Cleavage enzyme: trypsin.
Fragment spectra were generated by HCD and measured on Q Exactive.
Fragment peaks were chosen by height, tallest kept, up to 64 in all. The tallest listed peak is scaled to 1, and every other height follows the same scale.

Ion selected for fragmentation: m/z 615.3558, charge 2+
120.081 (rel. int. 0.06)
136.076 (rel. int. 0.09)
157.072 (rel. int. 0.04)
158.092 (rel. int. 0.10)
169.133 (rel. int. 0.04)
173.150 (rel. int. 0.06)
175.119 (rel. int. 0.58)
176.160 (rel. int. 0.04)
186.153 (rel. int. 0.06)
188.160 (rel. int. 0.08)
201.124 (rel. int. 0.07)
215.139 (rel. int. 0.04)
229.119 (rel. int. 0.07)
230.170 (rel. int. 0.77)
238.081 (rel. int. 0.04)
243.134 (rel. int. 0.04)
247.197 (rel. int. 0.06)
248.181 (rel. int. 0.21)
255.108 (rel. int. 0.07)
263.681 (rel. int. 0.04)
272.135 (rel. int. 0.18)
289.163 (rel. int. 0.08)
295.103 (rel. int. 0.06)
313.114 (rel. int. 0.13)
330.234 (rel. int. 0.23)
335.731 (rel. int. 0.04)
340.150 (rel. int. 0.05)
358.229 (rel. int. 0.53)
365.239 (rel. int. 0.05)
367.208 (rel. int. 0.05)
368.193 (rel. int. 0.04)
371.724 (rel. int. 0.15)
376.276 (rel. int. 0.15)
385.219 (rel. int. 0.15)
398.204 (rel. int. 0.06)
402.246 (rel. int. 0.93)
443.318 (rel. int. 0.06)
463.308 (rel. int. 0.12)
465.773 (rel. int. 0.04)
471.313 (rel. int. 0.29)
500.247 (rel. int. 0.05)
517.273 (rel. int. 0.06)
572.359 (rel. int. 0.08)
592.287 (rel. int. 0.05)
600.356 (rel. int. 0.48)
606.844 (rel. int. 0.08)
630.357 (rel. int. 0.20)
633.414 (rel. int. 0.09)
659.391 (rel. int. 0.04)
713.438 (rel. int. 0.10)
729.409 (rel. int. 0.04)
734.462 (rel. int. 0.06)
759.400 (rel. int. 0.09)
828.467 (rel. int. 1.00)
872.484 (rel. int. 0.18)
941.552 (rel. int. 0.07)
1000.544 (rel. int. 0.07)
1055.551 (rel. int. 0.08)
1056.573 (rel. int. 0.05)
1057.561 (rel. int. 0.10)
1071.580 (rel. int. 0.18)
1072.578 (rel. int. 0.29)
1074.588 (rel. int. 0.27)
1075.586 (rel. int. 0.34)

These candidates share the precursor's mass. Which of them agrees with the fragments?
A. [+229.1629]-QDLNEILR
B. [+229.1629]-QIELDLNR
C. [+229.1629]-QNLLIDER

The answer is B. Tally of matched b and y ions: 3 for A, 13 for B and 3 for C.

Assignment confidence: 99%
Identified fragments:
- b5, 828.467
- y3, 402.246
- intact tag, 230.170
- y1, 175.119
- b1, 358.229
- b3, 600.356
- b2, 471.313
- a1, 330.234
- y5, 630.357
- y2-NH3, 272.135
- y7, 872.484
- y3-NH3, 385.219
- b4, 713.438
- y1-NH3, 158.092
- y6, 759.400
- y2, 289.163
- a3, 572.359
- precursor-NH3(2+), 606.844
- internal LD, 229.119
- b6, 941.552
- internal LD-CO, 201.124
- a2, 443.318
- y4, 517.273
- y4-NH3, 500.247
- internal IE-CO, 215.139
- internal IE, 243.134